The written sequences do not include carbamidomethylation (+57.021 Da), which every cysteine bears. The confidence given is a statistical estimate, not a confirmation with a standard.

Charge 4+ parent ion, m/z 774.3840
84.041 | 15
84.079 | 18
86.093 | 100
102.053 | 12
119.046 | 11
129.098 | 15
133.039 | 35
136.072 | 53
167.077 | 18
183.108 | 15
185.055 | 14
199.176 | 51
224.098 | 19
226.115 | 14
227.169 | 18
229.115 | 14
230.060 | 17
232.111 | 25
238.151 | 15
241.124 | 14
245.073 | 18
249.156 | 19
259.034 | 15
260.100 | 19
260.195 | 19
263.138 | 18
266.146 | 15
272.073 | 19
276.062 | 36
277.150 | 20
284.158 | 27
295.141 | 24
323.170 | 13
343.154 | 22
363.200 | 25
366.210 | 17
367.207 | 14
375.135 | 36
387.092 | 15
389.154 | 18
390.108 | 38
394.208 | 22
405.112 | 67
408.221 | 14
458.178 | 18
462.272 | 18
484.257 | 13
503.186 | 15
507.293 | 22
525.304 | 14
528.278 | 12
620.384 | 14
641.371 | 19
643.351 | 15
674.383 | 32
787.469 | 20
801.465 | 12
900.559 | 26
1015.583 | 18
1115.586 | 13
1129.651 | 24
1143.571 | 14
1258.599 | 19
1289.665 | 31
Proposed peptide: LIAGPSVYICDECVDLCNDIIREEIK
Conf.: good
Elemental formula: C132H216N34O45S3
Calculated monoisotopic mass: 3093.4821 Da
Bond coverage: 9 of 25
Observed mass: 3093.507 Da
Order not shown by the fragments: A3-Y8, I9-L16, R22-E24, I25-K26
Peak identities: imm(K-NH3) = 84.08, imm(E) = 102.05, a2 = 199.18, b2 = 227.17, y2 = 260.20, b7-H2O = 620.38, y5 = 674.38, y6 = 787.47, b8 = 801.47, y7 = 900.56, y8 = 1015.58, y9 = 1129.65, y10 = 1289.67

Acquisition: Phosphoproteomic-style LC-MS/MS runs of what is probably Klebsiella pneumoniae, with peptides enriched by hydroxy acid-modified metal oxide chromatography (HAMMOC). Runs include enriched samples, a precipitate fraction and a magA-labelled sample set, each in duplicate. The proteins underwent trypsin digestion.